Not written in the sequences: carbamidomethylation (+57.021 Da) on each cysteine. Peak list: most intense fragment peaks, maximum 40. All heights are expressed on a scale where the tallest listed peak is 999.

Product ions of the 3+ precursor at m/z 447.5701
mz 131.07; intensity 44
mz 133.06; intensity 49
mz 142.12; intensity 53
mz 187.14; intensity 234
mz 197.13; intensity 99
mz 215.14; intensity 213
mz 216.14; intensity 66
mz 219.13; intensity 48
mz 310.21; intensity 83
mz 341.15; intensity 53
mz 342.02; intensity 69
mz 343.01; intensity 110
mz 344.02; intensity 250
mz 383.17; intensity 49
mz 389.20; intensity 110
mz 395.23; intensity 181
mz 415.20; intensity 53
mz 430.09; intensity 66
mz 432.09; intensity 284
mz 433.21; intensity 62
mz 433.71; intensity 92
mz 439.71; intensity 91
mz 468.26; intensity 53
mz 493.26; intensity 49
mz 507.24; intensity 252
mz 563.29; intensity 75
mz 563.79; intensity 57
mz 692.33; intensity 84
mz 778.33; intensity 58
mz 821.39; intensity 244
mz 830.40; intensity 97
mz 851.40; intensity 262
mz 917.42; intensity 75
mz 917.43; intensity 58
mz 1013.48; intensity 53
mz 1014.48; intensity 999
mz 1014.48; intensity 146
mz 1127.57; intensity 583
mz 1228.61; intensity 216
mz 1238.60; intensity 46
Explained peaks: 563.29 y5 | 692.33 y6 | 415.20 y7^2+ | 1013.48 y9 | 507.24 y9^2+ | 563.79 y10^2+ | 215.14 b2 | 197.13 b2-H2O | 310.21 b3-H2O | 187.14 a2
Matches:
  LTIPSHEAYGPR	90%
Observed mass: 1339.688 Da; Order not fixed by the main ion series: L1-T2, P4-S5, A8-R12

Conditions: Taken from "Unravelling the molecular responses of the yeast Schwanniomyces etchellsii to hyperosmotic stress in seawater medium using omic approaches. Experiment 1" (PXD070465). Schwanniomyces etchellsii was grown in freshwater-based (YPD) or seawater-based (SW-YPD) medium and sampled at different growth stages. Proteomes were compared to find molecular features behind its halotolerance. Conditions of this sample: organism: Schwanniomyces etchellsii; strain: CECT 11406; material: yeast cells. Digestion was done with trypsin. Data acquired on TripleTOF 6600+.